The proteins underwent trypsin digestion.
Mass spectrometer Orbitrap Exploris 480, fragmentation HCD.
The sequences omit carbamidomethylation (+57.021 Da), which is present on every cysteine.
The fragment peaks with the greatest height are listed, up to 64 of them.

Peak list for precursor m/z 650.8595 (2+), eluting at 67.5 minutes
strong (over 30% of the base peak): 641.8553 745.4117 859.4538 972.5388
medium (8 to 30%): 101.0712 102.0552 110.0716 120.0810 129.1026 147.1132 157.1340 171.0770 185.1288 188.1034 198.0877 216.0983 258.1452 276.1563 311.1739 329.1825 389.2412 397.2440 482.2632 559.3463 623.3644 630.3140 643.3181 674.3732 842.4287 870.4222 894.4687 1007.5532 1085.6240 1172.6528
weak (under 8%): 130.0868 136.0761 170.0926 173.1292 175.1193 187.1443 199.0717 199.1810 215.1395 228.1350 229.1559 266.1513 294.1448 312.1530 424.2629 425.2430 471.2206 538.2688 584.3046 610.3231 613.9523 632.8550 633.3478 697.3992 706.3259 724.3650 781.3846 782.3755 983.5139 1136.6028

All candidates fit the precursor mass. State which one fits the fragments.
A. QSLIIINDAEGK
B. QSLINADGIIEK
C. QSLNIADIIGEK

Best fit: B

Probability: 99%
Assigned peaks: [(147.1132, "y1"), (276.1563, "y2"), (389.2412, "y3"), (559.3463, "y5"), (674.3732, "y6"), (745.4117, "y7"), (859.4538, "y8"), (972.5388, "y9"), (1085.6240, "y10"), (1172.6528, "y11"), (216.0983, "b2"), (329.1825, "b3"), (129.1026, "y1-H2O"), (130.0868, "y1-NH3"), (258.1452, "y2-H2O"), (842.4287, "y8-NH3"), (198.0877, "b2-H2O"), (199.0717, "b2-NH3"), (311.1739, "b3-H2O"), (312.1530, "b3-NH3"), (425.2430, "b4-NH3"), (610.3231, "b6-NH3"), (724.3650, "b7-H2O"), (781.3846, "b8-H2O"), (782.3755, "b8-NH3"), (894.4687, "b9-H2O"), (1007.5532, "b10-H2O"), (1136.6028, "b11-H2O"), (101.0712, "a1"), (188.1034, "a2"), (641.8553, "precursor-H2O 2+"), (228.1350, "internal IN"), (102.0552, "immonium E")]